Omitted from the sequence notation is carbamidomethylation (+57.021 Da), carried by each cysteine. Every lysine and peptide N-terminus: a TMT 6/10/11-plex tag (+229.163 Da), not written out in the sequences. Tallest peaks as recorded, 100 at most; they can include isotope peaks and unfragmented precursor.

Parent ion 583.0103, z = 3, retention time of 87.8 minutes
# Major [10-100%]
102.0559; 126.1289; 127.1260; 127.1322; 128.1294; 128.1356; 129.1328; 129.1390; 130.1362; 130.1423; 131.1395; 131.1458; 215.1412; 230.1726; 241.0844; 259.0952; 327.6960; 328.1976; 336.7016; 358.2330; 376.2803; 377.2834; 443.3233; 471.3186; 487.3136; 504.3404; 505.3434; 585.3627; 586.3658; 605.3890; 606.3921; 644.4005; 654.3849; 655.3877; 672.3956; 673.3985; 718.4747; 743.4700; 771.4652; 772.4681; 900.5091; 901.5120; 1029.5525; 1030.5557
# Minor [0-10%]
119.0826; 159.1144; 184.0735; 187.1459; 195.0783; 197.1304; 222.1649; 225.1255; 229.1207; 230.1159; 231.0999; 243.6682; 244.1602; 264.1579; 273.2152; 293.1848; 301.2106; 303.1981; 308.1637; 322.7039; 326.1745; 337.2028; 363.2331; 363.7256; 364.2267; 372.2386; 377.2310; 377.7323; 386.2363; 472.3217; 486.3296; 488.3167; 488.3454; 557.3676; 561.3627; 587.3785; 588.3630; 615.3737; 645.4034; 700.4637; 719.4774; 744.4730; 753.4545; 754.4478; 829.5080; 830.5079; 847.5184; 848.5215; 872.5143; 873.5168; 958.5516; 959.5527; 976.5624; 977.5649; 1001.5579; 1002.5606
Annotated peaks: 672.3956 b5+, 605.3890 y3+, 376.2803 y1+, 504.3404 y2+, 585.3627 b4+, 654.3849 b5-H2O+, 471.3186 b3+, 900.5091 b7+, 771.4652 b6+, 673.3985 b5+ isotope, 230.1726 tag ion, 1029.5525 b8+, 606.3921 y3+ isotope, 1030.5557 b8+ isotope, 487.3136 y2-NH3+, 644.4005 a5+, 901.5120 b7+ isotope, 259.0952 int. EE, 358.2330 b2+, 718.4747 y4+, 131.1458 reporter, 743.4700 a6+, 772.4681 b6+ isotope, 127.1322 reporter, 586.3658 b4+ isotope, 655.3877 b5-H2O+ isotope, 505.3434 y2+ isotope, 126.1289 reporter, 128.1294 reporter, 127.1260 reporter, 102.0559 Imm-E, 241.0844 int. EE-H2O, 129.1390 reporter, 130.1423 reporter, 443.3233 a3+, 130.1362 reporter, 377.2834 y1+ isotope, 131.1395 reporter, 129.1328 reporter, 128.1356 reporter, 215.1412 int. LT, 976.5624 y6+, 847.5184 y5+, 1001.5579 a8+, 472.3217 b3+ isotope, 719.4774 y4+ isotope, 301.2106 b1+, 744.4730 a6+ isotope, 977.5649 y6+ isotope, 645.4034 a5+ isotope, 753.4545 b6-H2O+, 872.5143 a7+, 244.1602 y2-NH3++, 231.0999 int. EE-CO, 229.1207 int. VE, 486.3296 y2-H2O+, 1002.5606 a8+ isotope, 197.1304 int. LT-H2O, 488.3167 y2-NH3+ isotope, 848.5215 y5+ isotope, 829.5080 y5-H2O+, 557.3676 a4+, 958.5516 y6-H2O+, 700.4637 y4-H2O+, 587.3785 y3-H2O+, 959.5527 y6-H2O+ isotope, 230.1159 int. TQ, 303.1981 y3++, 187.1459 int. LT-CO, 873.5168 a7+ isotope, 588.3630 y3-NH3+, 273.2152 a1+, 830.5079 y5-H2O+ isotope
Putative peptide: AGINSVEELTQK
Probability correct: 99%
PTMs: only the fixed ones | Chemical formula: C70[13C]8H133N17[15N]2O25 | Calculated monoisotopic mass: 1745.9929 Da | Precursor mass error: +9.2 ppm | Share of listed intensity explained: 90% | Taxon: Desulfitobacterium hafniense | Observed mass: 1746.009 Da

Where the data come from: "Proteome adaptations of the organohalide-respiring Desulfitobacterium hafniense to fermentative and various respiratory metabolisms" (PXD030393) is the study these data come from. Sample origin: Desulfitobacterium hafniense DCB-2. Digested with trypsin. The peptide ions were fragmented by HCD; the mass spectrometer was Orbitrap Fusion Lumos.